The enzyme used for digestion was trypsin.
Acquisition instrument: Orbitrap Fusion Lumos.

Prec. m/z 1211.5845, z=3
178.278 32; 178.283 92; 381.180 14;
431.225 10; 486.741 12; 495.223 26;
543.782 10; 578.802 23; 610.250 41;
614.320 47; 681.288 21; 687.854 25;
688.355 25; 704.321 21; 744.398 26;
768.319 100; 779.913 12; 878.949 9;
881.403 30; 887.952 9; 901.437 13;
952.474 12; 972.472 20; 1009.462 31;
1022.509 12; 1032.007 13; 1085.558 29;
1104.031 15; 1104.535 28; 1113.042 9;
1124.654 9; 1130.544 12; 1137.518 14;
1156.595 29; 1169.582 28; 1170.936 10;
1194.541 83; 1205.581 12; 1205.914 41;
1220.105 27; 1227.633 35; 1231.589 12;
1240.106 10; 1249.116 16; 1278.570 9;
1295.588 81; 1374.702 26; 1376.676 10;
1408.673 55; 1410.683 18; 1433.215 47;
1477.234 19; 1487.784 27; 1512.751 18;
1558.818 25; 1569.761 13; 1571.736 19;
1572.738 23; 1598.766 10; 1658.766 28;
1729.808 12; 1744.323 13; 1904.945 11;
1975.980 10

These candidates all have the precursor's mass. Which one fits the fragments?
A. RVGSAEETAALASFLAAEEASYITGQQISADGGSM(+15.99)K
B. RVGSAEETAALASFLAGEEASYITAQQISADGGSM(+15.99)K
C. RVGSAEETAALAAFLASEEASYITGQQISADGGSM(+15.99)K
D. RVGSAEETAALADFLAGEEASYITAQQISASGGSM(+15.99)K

C
Count of matched b and y ions: 28 for A, 17 for B, 36 for C and 9 for D.

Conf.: confident, 99%
Ions assigned:
768.319  y8
1194.541  y12
1295.588  y13
1408.673  y14
614.320  b13 2+
1433.215  b28 2+
1205.914  p-NH3 3+
610.250  y6
1227.633  b13
1009.462  y10
881.403  y9
1085.558  b11
1156.595  b12
1104.535  b22-NH3 2+
1658.766  y16
1169.582  b23 2+
1487.784  b15
1220.105  b24 2+
495.223  y5
1374.702  b14
744.398  b15 2+
1558.818  b16
688.355  b14 2+ isotope
687.854  b14 2+
578.802  b12 2+
1572.738  y31-H2O 2+
681.288  y7
704.321  y8-CH4SO
972.472  b10
1571.736  y15
1104.031  b22-H2O 2+
381.180  y3
1137.518  y11
901.437  b9
1569.761  b31 2+
779.913  b16 2+
1205.581  p-H2O 3+
486.741  b10 2+
1729.808  y17
1022.509  b21-H2O 2+
1130.544  y12-CH4SO
1231.589  y13-CH4SO
952.474  b19 2+
1376.676  b27 2+
431.225  y5-CH4SO
1240.106  b25-NH3 2+
878.949  b18-H2O 2+
1278.570  y13-NH3
887.952  b18 2+
1113.042  b22 2+